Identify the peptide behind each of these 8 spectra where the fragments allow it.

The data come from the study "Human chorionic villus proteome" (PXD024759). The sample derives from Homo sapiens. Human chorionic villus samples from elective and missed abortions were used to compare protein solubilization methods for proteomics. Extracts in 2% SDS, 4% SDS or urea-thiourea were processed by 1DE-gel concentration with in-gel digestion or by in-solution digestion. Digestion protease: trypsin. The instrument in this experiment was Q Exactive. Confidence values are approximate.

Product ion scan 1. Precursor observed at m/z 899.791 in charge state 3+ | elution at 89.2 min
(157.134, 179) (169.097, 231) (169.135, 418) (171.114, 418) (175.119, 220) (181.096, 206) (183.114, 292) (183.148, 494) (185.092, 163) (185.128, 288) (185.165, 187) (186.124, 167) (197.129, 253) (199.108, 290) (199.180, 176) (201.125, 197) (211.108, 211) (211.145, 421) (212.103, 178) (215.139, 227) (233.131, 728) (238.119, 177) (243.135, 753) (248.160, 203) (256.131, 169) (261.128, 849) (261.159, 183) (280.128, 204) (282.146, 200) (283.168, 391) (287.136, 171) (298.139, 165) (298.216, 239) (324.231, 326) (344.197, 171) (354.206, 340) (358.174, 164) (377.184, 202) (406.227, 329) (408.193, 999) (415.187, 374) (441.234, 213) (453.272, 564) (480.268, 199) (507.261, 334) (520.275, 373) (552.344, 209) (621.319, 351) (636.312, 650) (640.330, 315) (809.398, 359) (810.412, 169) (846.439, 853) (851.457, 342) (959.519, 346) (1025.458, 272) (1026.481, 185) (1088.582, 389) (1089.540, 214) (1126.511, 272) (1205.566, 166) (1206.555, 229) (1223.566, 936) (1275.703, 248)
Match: M[Oxidation]LFVEPILEVSSLPTTN[Deamidated]STTNSATK (prob. 0.98)
Peaks accounted for: 171.114 [int(PT-28)]; 181.096 [int(PT-18)]; 183.148 [int(PI-28)]; 197.129 [b2-64]; 199.108 [int(PT)]; 211.145 [int(PI)]; 215.139 [int(LE-28)]; 233.131 [a2]; 243.135 [int(LE)]; 248.160 [y2]; 261.128 [b2]; 261.159 [int(LF)]; 344.197 [b3-64]; 406.227 [y4]; 408.193 [b3]; 453.272 [int(EPIL)]; 507.261 [b4]; 520.275 [y5]; 621.319 [y6]; 636.312 [b5]; 809.398 [y8]; 846.439 [b7]; 959.519 [b8]; 1025.458 [y10]; 1088.582 [b9]; 1126.511 [y11]; 1205.566 [y12-18]; 1206.555 [y12-17]; 1223.566 [y12]

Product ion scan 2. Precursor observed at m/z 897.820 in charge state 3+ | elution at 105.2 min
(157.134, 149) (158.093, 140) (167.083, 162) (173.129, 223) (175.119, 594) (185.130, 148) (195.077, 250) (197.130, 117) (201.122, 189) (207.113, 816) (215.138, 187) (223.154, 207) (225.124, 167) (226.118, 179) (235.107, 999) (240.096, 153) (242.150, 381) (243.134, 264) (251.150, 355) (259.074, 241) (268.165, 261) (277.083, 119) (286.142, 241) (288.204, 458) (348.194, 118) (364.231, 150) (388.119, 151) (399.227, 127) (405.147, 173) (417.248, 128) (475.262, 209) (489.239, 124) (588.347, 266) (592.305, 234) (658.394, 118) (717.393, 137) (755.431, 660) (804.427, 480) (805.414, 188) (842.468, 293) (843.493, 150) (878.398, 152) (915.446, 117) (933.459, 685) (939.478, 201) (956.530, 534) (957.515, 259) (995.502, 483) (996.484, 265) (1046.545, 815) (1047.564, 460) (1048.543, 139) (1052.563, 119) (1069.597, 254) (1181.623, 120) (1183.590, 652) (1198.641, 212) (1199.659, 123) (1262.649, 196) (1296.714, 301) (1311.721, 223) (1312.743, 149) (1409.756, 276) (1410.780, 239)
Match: KLDSM[Oxidation]GFTVLATVLELNSPGAIELR at M+1 (prob. 0.99)
Peaks accounted for: 158.093 [y1-17]; 175.119 [y1]; 226.118 [int(PGA)]; 242.150 [int(GAI)]; 288.204 [y2]; 417.248 [y3]; 489.239 [b9-18^2+]; 658.394 [y6]; 755.431 [y7]; 842.468 [y8]; 878.398 [b8-18]; 939.478 [y9-17]; 956.530 [y9]; 995.502 [b9]; 1052.563 [y10-17]; 1069.597 [y10]; 1181.623 [y11-17]; 1198.641 [y11]; 1262.649 [b12-18]; 1311.721 [y12]; 1410.780 [y13]

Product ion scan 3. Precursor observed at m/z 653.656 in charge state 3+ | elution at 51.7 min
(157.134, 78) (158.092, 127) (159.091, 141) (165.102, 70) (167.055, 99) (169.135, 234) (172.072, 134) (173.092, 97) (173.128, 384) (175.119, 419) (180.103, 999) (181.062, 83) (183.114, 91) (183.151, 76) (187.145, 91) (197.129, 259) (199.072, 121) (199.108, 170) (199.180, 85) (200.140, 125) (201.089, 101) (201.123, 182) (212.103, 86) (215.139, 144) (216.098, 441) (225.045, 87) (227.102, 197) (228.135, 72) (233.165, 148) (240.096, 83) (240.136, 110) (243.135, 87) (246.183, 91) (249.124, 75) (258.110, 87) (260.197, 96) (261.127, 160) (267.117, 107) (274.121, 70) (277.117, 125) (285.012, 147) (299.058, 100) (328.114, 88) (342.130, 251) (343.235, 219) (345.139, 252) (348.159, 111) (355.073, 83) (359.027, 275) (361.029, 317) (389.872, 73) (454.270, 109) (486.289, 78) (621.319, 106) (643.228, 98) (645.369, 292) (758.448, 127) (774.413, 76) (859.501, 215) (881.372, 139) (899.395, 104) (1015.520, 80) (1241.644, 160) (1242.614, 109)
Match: LM[Oxidation]SQELPEDWDKQPVK (prob. 0.60)
Peaks accounted for: 159.091 [Imm-W]; 197.129 [b2-64]; 246.183 [y2]; 261.127 [b2]; 343.235 [y3]; 348.159 [b3]; 454.270 [y4-17]; 621.319 [y10^2+]; 1015.520 [y8]

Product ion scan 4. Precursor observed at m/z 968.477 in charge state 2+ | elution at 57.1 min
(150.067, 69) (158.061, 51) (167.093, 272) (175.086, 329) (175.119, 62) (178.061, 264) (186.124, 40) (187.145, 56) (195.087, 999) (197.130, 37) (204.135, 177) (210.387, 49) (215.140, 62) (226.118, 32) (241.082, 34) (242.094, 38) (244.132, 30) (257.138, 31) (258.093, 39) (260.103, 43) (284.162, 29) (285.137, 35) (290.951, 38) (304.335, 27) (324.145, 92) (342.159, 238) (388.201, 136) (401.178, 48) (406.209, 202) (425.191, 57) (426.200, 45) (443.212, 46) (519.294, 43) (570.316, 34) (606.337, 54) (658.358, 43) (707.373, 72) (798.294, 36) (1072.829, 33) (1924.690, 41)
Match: GHFTEEDKATITSLW[Oxidation]GK (prob. 0.40)
Peaks accounted for: 167.093 [a2]; 186.124 [y2-18]; 187.145 [int(TI-28)]; 195.087 [b2]; 197.130 [int(TI-18)]; 204.135 [y2]; 215.140 [int(TI)]; 244.132 [int(DK)]; 257.138 [int(HF-28)]; 260.103 [int(W[Oxidation]G)]; 285.137 [int(HF)]; 324.145 [b3-18]; 342.159 [b3]; 388.201 [y3-18]; 406.209 [y3]; 425.191 [b4-18]; 443.212 [b4]; 519.294 [y4]; 707.373 [y6]; 798.294 [b7-18]

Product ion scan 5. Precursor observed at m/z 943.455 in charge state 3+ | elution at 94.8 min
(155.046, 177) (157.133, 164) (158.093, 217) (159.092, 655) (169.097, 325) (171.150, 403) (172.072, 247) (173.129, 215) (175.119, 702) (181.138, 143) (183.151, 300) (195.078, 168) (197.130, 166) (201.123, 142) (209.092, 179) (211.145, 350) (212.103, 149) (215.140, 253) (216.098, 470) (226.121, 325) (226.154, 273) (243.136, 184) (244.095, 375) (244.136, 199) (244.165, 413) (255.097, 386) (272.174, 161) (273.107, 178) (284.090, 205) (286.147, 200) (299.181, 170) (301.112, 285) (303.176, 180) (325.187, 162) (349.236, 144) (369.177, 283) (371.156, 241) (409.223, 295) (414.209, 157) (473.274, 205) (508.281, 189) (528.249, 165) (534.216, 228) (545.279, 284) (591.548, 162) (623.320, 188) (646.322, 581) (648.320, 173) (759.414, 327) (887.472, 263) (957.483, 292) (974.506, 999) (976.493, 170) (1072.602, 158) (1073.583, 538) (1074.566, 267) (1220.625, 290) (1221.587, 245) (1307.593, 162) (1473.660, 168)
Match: VGFGNPSGEYWLGNEFVSQLTNQQR at M+1 (prob. 0.90)
Peaks accounted for: 158.093 [y1-17]; 159.092 [Imm-W]; 175.119 [y1]; 286.147 [y2-17]; 301.112 [int(GNE)]; 303.176 [y2]; 371.156 [int(PSGE)]; 414.209 [y3-17]; 528.249 [y4-17]; 534.216 [int(PSGEY)]; 545.279 [y4]; 646.322 [y5]; 759.414 [y6]; 887.472 [y7]; 957.483 [y8-17]; 974.506 [y8]; 1073.583 [y9]; 1220.625 [y10]; 1307.593 [b12]

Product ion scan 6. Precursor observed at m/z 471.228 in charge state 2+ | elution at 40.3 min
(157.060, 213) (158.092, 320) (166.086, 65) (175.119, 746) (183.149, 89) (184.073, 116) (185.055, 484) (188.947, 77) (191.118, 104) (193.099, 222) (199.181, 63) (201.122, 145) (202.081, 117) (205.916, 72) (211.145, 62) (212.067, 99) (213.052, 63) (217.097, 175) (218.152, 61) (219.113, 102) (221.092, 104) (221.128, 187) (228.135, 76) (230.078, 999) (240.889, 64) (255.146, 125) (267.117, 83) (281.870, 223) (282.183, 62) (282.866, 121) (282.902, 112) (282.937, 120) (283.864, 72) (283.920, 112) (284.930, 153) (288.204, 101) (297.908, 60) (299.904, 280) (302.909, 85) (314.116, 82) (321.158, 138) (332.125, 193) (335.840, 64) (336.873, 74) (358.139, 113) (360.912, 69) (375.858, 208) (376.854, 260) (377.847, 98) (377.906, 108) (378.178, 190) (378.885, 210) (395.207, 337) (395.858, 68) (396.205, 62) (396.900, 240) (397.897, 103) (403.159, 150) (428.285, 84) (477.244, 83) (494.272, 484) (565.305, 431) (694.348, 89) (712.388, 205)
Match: N[Deamidated]NFAVGYR (prob. 0.75) / NN[Deamidated]FAVGYR (prob. 0.20)
Positional isomers that this scan does not fully resolve.
Peaks accounted for for the leading candidate: 158.092 [y1-17]; 175.119 [y1]; 202.081 [a2]; 212.067 [b2-18]; 213.052 [b2-17]; 228.135 [int(AVG)]; 230.078 [b2]; 321.158 [y2-17]; 378.178 [y3-17]; 395.207 [y3]; 477.244 [y4-17]; 494.272 [y4]; 565.305 [y5]; 712.388 [y6]

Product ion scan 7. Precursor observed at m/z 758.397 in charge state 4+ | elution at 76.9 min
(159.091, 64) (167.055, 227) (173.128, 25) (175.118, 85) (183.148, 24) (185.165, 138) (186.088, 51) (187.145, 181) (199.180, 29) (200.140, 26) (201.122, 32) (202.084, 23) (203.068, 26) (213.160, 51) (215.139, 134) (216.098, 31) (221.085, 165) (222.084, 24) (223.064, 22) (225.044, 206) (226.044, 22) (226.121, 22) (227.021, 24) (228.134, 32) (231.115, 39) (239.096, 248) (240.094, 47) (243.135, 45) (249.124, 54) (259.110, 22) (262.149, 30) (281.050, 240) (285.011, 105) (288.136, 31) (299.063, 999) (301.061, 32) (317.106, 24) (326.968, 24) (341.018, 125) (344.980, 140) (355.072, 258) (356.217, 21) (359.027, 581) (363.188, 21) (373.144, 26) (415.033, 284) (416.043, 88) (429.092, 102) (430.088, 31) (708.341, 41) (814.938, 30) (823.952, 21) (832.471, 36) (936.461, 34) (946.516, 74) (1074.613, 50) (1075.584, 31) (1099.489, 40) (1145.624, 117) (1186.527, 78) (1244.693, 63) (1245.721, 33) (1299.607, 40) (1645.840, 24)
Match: VLSNNSDAN[Deamidated]LELINTWVAKNTNNKISR at M+1 (prob. 0.25) / VLSNN[Deamidated]SDANLELINTWVAKNTNNKISR at M+1 (prob. 0.25) / VLSN[Deamidated]NSDANLELINTWVAKNTNNKISR at M+1 (prob. 0.25) / VLSNNSDANLELIN[Deamidated]TWVAKNTNNKISR at M+1 (prob. 0.20)
Peaks accounted for for the leading candidate: 159.091 [Imm-W]; 175.118 [y1]; 185.165 [a2]; 213.160 [b2]; 262.149 [y2]; 814.938 [y14-17^2+]; 832.471 [y7]; 946.516 [y8]; 1074.613 [y9]; 1145.624 [y10]; 1244.693 [y11]

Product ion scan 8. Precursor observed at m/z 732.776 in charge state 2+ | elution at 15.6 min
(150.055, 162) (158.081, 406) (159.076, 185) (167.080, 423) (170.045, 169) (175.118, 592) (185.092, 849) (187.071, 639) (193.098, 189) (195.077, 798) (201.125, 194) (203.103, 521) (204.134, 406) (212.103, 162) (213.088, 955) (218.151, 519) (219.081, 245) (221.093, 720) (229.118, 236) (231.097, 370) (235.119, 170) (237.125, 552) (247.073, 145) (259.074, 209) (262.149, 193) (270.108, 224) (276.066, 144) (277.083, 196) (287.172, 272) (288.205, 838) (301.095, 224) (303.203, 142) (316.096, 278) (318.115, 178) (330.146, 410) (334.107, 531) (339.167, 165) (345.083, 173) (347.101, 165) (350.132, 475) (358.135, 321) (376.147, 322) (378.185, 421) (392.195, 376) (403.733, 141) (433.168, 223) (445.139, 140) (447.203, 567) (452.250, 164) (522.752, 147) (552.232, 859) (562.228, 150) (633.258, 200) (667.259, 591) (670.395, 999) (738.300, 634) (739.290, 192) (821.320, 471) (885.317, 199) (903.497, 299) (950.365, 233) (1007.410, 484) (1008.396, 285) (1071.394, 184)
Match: ETYGEM[Oxidation]ADC[Propionamide]C[Carbamidomethyl]AK (prob. 0.90)
Peaks accounted for: 201.125 [y2-17]; 203.103 [a2]; 213.088 [b2-18]; 218.151 [y2]; 231.097 [b2]; 316.096 [int(GEM[Oxidation]-18)]; 334.107 [int(GEM[Oxidation])]; 376.147 [b3-18]; 378.185 [y3]; 433.168 [b4-18]; 552.232 [y4]; 562.228 [b5-18]; 667.259 [y5]; 738.300 [y6]; 885.317 [y7]; 1071.394 [y9]